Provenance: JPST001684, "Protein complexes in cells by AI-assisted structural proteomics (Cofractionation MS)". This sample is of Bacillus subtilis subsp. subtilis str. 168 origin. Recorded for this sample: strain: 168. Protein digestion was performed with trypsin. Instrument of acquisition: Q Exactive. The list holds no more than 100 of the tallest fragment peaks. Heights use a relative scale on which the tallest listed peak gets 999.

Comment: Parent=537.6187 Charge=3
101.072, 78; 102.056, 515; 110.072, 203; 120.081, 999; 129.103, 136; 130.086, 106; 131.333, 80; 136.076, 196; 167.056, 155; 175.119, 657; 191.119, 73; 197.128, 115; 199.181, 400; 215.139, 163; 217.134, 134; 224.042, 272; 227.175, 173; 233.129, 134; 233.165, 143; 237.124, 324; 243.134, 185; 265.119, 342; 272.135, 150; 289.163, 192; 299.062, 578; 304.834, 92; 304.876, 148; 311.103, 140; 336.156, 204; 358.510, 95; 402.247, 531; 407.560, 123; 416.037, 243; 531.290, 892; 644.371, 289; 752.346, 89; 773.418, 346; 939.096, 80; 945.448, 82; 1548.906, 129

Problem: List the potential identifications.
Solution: LITYAFEELELNR 99%

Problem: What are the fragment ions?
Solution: 175.119 [y1]; 289.163 [y2]; 402.247 [y3]; 531.290 [y4]; 644.371 [y5]; 773.418 [y6]; 227.175 [b2]; 272.135 [y2-NH3]; 199.181 [a2]; 197.128 [internal IT-H2O]; 215.139 [internal IT]; 237.124 [internal TY-CO]; 243.134 [internal EL]; 265.119 [internal TY]; 336.156 [internal TYA]; 102.056 [immonium E]; 120.081 [immonium F]; 136.076 [immonium Y]

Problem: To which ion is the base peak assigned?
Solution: The ion immonium F gives the peak at m/z 120.081; it corresponds to the immonium ion of phenylalanine.

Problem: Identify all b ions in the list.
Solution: b2.

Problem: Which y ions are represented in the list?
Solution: y1, y2, y3, y4, y5 and y6.